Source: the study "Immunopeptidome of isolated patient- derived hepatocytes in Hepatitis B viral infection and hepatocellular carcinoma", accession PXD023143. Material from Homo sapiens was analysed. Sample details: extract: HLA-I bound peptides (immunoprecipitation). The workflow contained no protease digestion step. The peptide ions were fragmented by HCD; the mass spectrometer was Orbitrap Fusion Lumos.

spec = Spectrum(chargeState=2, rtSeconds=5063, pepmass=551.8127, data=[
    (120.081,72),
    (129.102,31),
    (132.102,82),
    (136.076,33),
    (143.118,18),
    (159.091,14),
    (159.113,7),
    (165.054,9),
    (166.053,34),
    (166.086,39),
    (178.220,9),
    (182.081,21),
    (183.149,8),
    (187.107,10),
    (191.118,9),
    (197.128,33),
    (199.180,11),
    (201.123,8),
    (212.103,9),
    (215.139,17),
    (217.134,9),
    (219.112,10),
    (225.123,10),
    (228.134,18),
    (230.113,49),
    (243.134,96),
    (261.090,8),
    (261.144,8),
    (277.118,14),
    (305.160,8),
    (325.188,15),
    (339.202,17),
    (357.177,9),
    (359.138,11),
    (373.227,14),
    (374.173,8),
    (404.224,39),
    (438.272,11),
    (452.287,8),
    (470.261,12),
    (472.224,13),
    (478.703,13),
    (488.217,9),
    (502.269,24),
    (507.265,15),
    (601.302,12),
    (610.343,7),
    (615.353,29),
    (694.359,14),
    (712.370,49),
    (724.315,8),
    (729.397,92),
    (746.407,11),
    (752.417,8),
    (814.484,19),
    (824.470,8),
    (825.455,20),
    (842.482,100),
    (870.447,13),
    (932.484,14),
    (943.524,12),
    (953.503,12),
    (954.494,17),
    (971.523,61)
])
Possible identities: {"KLMELNLEI": "high, 99%"}
Bonds covered: 6 of 8; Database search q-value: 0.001; Species: Homo sapiens; Order not shown by the fragments: K1-M3
Labelled peaks: 132.102 is y1, 228.134 is internal-LN, 243.134 is y2-H2O, 261.090 is internal-ME, 261.144 is y2, 357.177 is internal-ELN, 373.227 is b3, 374.173 is internal-LME, 470.261 is y4-H2O, 488.217 is internal-MELN, 502.269 is b4, 615.353 is b5, 712.370 is b6-NH3, 729.397 is b6, 814.484 is a7, 824.470 is b7-H2O, 825.455 is b7-NH3, 842.482 is b7, 943.524 is a8, 954.494 is b8-NH3, 971.523 is b8